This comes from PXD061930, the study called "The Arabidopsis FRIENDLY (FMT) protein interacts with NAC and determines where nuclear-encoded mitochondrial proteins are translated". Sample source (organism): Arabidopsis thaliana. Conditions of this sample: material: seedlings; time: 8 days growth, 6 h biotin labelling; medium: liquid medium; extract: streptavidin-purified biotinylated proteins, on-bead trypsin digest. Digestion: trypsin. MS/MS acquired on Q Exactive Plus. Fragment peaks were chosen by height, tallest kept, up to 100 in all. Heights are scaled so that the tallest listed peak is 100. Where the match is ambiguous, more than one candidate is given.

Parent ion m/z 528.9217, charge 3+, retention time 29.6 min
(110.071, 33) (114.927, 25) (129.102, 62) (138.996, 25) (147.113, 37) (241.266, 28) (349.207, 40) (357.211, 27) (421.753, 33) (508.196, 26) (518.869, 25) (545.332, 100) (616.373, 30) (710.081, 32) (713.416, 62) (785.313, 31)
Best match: KHDDSSDSPAPVTTK
Certainty: probable, 90%
Modifications: none | Monoisotopic mass: 1583.7427 Da | Mass error: +0.3 ppm | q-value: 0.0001 | Measured neutral mass: 1583.743 Da | Order not fixed by the main ion series: K1-D7, P11-V12
Marked peaks: 110.071 -> immonium H | 129.102 -> y1-H2O | 147.113 -> y1 | 349.207 -> y3 | 357.211 -> y7 2+ | 545.332 -> y5 | 616.373 -> y6 | 713.416 -> y7 | 785.313 -> b7